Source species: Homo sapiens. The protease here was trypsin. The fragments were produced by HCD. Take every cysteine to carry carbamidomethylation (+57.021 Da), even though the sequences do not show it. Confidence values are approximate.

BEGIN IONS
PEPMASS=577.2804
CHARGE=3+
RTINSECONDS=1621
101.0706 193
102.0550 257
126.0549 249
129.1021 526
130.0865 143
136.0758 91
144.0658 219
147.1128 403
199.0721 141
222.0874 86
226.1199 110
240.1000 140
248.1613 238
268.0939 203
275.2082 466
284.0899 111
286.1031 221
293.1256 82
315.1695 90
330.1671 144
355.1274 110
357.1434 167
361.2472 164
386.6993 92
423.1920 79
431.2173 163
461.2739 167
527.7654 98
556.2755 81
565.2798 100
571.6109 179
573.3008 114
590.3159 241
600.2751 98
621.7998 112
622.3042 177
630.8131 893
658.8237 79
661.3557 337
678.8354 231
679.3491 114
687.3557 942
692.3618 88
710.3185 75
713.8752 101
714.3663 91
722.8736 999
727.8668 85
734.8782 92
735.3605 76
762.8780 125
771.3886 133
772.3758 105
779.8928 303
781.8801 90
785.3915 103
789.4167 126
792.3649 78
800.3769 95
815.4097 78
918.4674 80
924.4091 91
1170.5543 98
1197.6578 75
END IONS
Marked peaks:
  147.1128 y1
  275.2082 y2
  461.2739 y4
  590.3159 y5
  661.3557 y6
  789.4167 y7
  918.4674 y8
  573.3008 y10(2+)
  630.8131 y11(2+)
  687.3557 y12(2+)
  722.8736 y13(2+)
  779.8928 y14(2+)
  286.1031 b2
  357.1434 b3
  792.3649 b14(2+)
  129.1021 y1-18
  130.0865 y1-17
  771.3886 y7-18
  772.3758 y7-17
  386.6993 y7-17(2+)
  621.7998 y11-18(2+)
  622.3042 y11-17(2+)
  678.8354 y12-17(2+)
  713.8752 y13-18(2+)
  714.3663 y13-17(2+)
  268.0939 b2-18
  924.4091 b8-17
  144.0658 a1
  571.6109 precursor-17(3+)
  315.1695 int(ADK)
  101.0706 Q immonium
  102.0550 E immonium
ID: (+42.01)-ENALDRAEQAEADKK
Confidence: low
Next best: (+42.01)-ENAIDRAEQAEADKK - low
These differ only by I and L, which have the same mass.